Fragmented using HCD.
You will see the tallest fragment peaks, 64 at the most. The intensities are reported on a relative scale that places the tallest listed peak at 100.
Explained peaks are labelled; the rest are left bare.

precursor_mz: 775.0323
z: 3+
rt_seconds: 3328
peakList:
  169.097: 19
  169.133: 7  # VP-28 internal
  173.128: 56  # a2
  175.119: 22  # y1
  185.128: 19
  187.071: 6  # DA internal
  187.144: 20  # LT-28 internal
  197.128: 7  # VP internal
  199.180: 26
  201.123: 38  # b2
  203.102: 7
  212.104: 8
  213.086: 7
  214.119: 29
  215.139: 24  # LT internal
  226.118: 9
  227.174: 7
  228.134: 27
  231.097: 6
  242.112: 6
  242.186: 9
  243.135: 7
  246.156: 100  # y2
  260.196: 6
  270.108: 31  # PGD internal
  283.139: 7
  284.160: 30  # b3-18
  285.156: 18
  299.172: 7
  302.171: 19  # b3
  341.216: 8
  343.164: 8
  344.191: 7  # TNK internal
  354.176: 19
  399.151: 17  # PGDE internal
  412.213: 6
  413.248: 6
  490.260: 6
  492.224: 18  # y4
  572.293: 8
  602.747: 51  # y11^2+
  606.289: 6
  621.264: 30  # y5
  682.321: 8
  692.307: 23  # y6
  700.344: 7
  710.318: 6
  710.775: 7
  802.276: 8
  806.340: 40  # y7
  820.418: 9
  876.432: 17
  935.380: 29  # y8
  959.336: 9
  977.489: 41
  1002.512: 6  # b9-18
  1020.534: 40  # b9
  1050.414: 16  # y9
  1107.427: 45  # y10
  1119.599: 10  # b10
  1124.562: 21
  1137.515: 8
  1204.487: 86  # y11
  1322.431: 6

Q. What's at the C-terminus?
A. Residue: arginine (R).

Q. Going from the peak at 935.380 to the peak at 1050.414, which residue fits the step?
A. The peaks are 115.034 apart, matching aspartate (D) with residue mass 115.027.

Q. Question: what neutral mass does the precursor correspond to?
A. Evaluating 3 × (m/z − 1.00728) gives 2322.075 Da.

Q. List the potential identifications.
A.
1) SLTLTNKFDVPGDENAEMDAR (0.99)